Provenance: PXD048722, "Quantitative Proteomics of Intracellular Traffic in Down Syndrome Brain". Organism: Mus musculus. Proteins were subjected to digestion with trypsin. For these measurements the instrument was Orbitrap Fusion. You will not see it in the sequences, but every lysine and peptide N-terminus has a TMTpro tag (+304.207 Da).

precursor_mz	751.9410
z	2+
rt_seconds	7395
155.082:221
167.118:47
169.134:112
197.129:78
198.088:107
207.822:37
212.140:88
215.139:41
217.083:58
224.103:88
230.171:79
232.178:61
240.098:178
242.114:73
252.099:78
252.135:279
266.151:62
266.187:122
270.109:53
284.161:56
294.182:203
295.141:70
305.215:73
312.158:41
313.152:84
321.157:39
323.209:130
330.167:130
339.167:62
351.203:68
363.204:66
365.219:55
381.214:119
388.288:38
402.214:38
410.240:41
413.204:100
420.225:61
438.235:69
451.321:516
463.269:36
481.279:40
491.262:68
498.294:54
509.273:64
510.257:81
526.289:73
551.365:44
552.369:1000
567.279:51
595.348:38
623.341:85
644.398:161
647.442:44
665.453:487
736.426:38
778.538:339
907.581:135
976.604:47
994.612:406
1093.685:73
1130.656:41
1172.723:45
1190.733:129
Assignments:
451.32  y1
552.37  y2
994.61  y6
509.27  b2
976.60  y6-H2O
491.26  b2-H2O
481.28  a2
305.22  tag ion
Call: GM(+15.99)VITETK (prob. 0.85)
Formula: C53[13C]14H117N11[15N]4O20S; Backbone bonds with an ion: 3 of 7; From protein: Golgin subfamily A member 4 (Golga4, Q91VW5); Location: 383-390; Protein's organism: Mus musculus; Observed mass: 1501.867 Da; Order not fixed by the main ion series: G1-M2, V3-E6